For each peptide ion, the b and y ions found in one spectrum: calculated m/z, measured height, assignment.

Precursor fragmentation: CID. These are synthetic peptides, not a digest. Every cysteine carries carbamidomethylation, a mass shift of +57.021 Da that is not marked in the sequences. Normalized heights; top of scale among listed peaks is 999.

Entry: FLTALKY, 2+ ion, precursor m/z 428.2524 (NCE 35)
182.081: 240 (y1)
261.160: 390 (b2)
298.176: 10 (y5^2)
310.176: 80 (y2)
337.715: 40 (b6^2)
354.718: 20 (y6^2)
362.207: 70 (b3)
494.297: 100 (y4)
546.329: 170 (b5)
595.345: 999 (y5)
674.424: 250 (b6)
708.429: 30 (y6)

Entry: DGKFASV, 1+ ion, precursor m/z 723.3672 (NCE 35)
301.151: 90 (b3)
423.224: 40 (y4)
448.219: 430 (b4)
519.256: 999 (b5)
551.319: 100 (y5)
606.288: 709 (b6)
608.340: 310 (y6)

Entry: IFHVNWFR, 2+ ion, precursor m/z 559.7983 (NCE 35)
175.119: 20 (y1)
261.160: 50 (b2)
322.187: 30 (y2)
398.219: 210 (b3)
399.208: 50 (b6^2)
429.722: 999 (y6^2)
497.287: 90 (b4)
503.256: 190 (y7^2)
508.267: 80 (y3)
611.330: 40 (b5)
622.310: 300 (y4)
721.378: 320 (y5)
797.409: 20 (b6)
858.437: 210 (y6)
944.478: 30 (b7)

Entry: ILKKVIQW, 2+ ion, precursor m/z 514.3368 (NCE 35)
205.097: 390 (y1)
227.175: 240 (b2)
242.186: 110 (b4^2)
291.721: 30 (b5^2)
333.156: 210 (y2)
348.263: 20 (b6^2)
355.270: 50 (b3)
401.253: 430 (y6^2)
412.292: 350 (b7^2)
446.240: 70 (y3)
457.795: 569 (y7^2)
483.365: 250 (b4)
545.308: 50 (y4)
582.434: 170 (b5)
673.403: 320 (y5)
695.518: 470 (b6)
801.498: 999 (y6)
823.576: 659 (b7)
914.582: 100 (y7)